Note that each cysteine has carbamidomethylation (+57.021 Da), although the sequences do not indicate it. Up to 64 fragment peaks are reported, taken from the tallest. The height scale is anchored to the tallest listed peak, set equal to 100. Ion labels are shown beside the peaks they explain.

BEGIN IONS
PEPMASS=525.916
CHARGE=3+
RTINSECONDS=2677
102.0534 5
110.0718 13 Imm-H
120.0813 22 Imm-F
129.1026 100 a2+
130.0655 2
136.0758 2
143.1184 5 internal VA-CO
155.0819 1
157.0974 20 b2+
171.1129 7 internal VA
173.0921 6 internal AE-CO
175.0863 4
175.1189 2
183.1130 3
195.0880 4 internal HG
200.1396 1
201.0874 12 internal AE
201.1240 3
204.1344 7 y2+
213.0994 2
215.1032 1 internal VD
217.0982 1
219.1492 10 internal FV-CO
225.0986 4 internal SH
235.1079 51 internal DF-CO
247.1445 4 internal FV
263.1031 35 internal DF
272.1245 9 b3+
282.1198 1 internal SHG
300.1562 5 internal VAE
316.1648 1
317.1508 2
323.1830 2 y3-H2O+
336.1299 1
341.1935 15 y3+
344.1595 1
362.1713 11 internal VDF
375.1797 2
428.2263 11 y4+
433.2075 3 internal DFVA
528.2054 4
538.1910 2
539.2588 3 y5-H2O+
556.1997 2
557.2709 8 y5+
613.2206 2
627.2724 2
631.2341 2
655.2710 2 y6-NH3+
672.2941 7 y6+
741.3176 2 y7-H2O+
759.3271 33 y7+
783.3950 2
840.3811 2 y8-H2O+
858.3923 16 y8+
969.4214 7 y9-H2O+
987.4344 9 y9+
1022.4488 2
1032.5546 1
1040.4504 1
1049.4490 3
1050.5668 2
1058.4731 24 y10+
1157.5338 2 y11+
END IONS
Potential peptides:
#1 GVDFVAEVSDESHGK - very high, 99%
Elemental formula: C67H102N18O26; Monoisotopic mass: 1574.7213 Da; Share of listed intensity explained: 89%; Bond coverage: 12 of 14; Protein: DNA-directed RNA polymerase subunit alpha (rpoA, A0A0B7GX48); Residues: 15-29; Measured neutral mass: 1574.726 Da

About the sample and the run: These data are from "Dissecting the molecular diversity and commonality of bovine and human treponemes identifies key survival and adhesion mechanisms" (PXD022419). Experimental condition: material: cell pellet. Cleavage enzyme: trypsin. Instrument for these spectra: Q Exactive.